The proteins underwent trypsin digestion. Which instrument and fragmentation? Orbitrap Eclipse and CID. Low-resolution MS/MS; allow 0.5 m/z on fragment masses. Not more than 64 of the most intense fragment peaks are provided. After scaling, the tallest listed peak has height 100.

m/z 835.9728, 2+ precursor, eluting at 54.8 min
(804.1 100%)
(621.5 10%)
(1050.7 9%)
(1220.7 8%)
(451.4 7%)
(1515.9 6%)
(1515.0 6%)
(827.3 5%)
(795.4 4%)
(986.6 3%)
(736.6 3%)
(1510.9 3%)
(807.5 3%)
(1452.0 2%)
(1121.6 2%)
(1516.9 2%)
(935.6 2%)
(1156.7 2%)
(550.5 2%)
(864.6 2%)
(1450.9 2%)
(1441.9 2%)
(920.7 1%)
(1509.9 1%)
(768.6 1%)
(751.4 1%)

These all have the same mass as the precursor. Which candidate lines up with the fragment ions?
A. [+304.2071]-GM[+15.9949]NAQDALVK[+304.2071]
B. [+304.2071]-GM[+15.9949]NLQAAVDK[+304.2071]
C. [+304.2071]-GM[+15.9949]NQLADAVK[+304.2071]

Best fit: C
Matched b and y ions: 4 for A, 6 for B and 12 for C.

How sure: 99%
Assigned peaks: y1 (451.4) | y2 (550.5) | y3 (621.5) | y4 (736.6) | b4 (751.4) | y5 (807.5) | p-H2O^2+ (827.3) | b5 (864.6) | y6 (920.7) | b6 (935.6) | b7 (1050.7) | b8 (1121.6) | b9 (1220.7)